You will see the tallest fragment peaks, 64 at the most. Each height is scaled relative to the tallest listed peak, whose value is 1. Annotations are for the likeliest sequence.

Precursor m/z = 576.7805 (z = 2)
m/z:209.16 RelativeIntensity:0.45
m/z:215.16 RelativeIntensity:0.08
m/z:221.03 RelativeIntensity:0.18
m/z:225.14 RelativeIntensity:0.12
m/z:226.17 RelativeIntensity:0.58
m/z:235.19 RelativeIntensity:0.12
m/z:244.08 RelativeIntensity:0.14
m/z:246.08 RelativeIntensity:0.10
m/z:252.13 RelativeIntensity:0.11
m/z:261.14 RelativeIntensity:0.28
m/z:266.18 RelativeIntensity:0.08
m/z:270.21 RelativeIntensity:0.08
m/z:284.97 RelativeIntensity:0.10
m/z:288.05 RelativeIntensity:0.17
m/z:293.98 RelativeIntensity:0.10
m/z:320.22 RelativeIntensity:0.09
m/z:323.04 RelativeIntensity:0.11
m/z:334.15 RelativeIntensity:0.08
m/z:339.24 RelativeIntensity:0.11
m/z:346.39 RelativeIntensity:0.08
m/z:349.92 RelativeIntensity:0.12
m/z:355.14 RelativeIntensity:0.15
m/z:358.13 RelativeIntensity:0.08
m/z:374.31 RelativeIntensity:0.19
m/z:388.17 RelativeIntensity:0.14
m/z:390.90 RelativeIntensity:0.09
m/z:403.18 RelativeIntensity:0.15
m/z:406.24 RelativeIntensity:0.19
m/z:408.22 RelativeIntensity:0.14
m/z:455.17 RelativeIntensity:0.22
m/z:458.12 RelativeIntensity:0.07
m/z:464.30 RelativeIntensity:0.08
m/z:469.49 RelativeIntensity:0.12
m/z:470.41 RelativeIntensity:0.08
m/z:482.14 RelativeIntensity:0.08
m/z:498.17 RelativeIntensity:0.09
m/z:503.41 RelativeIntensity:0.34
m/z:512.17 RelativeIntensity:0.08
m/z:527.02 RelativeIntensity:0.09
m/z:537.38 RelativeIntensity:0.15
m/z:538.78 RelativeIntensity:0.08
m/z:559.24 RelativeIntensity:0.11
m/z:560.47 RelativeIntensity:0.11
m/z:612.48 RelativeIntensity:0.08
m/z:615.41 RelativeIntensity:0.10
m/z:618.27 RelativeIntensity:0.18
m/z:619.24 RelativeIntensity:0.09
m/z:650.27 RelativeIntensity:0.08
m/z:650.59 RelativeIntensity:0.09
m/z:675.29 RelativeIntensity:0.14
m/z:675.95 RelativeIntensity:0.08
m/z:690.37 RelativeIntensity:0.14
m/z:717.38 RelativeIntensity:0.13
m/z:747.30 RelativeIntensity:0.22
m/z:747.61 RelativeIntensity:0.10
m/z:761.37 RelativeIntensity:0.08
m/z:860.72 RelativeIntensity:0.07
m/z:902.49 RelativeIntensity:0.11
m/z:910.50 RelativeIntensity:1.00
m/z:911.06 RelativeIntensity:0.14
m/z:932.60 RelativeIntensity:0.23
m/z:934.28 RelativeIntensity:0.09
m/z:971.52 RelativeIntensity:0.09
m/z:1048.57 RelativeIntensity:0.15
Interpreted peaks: a2 215.16 | b2-H2O 225.14 | b2-NH3 226.17 | y4++ 252.13 | y2 261.14 | y3 374.31 | b3-H2O 388.17 | b3 406.24 | y4 503.41 | y5 618.27 | y5 isotope 619.24 | b5 650.27 | y6 747.30 | b6-H2O 761.37 | y7 910.50
Call: NKYEDEINK, 95%
Mods: none | Calculated mass: 1151.5459 Da | Precursor error: +0.5 ppm | Explained intensity: 39% | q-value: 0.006 | Neutral mass: 1151.546 Da

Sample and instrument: Origin (species): Homo sapiens. Experimental condition: method: Orbitrap Fusion Lumos, label-free. The enzyme used for digestion was trypsin. Fragmentation: HCD. Low-resolution MS/MS; allow 0.5 m/z on fragment masses.